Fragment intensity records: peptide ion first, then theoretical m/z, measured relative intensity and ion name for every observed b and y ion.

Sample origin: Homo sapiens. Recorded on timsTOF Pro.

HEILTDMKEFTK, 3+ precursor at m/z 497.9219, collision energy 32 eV
(267.11 10000) b2; (380.19 6265) b3; (783.41 4980) y6;
(493.28 4863) b4; (652.37 3152) y5; (594.32 2957) b5;
(709.35 2917) b6; (999.48 1517) y8; (524.27 1439) y4;
(898.43 1089) y7; (1112.57 389) y9

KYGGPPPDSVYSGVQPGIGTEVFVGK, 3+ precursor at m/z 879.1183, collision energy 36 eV
(979.49 10000) b20^2+; (503.26 9312) b5; (552.31 8208) y11^2+;
(450.27 8140) y4; (1103.61 7793) y11; (653.31 6895) b13^2+;
(616.34 6553) y12^2+; (581.28 5586) b11^2+; (812.39 5312) b8;
(836.45 4622) y8; (766.87 3862) b15^2+; (1305.61 2827) b13;
(949.54 2551) y9; (998.49 2137) b10

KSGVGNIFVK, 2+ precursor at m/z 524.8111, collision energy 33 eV
(677.40 10000) y6; (776.47 6001) y7; (543.29 4272) b6;
(902.51 4092) b9; (833.49 3999) y8; (920.52 3274) y9

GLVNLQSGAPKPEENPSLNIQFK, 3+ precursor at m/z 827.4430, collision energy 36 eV
(767.90 10000) b15^2+; (473.77 7583) y8^2+; (649.37 7583) y5;
(816.42 6992) b16^2+; (625.37 6860) b6; (535.32 6406) y4;
(884.97 5815) y16^2+; (533.31 5557) b11^2+; (712.40 5557) b7;
(992.51 5557) y18^2+; (497.31 5488) b5; (820.94 5488) y14^2+;
(928.48 5229) y17^2+; (762.45 5161) y6; (422.24 4509) y3;
(1106.07 4248) y20^2+; (946.54 3726) y8; (1049.05 3203) y19^2+;
(384.22 3137) b4; (840.46 1896) b9; (1189.62 1242) y10;
(1212.15 588) y22^2+

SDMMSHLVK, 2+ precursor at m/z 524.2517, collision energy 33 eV
(334.11 10000) b3; (960.46 7388) y8; (845.44 5371) y7;
(714.40 5000) y6; (583.36 4626) y5; (689.24 4626) b6;
(359.27 3135) y3; (496.32 2090) y4; (901.39 1567) b8

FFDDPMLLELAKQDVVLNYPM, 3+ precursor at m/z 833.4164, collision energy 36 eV
(832.41 10000) b14^2+; (931.47 8643) b16^2+; (637.30 7798) y5;
(410.17 7373) y3; (410.17 7290) b3; (247.11 7036) y2;
(1045.04 6523) y18^2+; (1126.57 5762) b19^2+; (1045.04 5337) b18^2+;
(525.20 3813) b4; (1292.62 3813) b11; (866.38 2203) b7

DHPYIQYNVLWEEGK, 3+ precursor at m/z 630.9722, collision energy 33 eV
(377.68 10000) b6^2+; (860.45 4390) y7; (754.35 4167) b6;
(1130.53 3999) b9; (648.30 3945) y5; (513.21 3723) b4;
(313.65 3667) b5^2+; (569.28 3279) y9^2+; (626.29 3167) b5;
(917.42 2944) b7; (1031.46 2944) b8; (761.38 2666) y6;
(516.23 2556) b8^2+; (974.49 2500) y8; (689.85 500) y11^2+;
(779.87 500) b12^2+; (1243.61 500) b10; (1687.78 500) b13

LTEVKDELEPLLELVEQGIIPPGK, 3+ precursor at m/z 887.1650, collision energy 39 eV
(204.13 10000) y2; (398.24 8452) y4; (634.34 7607) b11^2+;
(755.41 7534) b13^2+; (577.80 6899) b10^2+; (801.98 6270) y15^2+;
(511.32 6055) y5; (1018.54 5845) b18^2+; (1267.68 5352) b11;
(301.19 5068) y3; (690.88 4858) b12^2+; (809.49 4648) y8;
(1075.09 4436) b19^2+; (938.53 3733) y9; (1131.63 3733) b20^2+;
(624.41 3521) y6; (811.95 3381) b14^2+; (1057.54 2183) b9

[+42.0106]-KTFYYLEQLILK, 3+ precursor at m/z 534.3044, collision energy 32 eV
(373.28 10000) y3; (743.47 7012) y6; (558.27 5977) b8^2+;
(745.36 5347) b5; (1115.54 4597) b8; (1228.62 4138) b9;
(858.44 3447) b6

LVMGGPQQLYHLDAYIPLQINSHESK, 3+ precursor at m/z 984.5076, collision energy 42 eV
(576.80 10000) y10^2+; (1126.10 6074) b20^2+; (726.87 5967) b13^2+;
(843.92 5444) b15^2+; (900.46 4763) b16^2+; (714.88 4241) y12^2+;
(1428.75 3560) y12; (1304.66 3455) y23^2+; (1152.60 2356) y10;
(701.32 1624) y6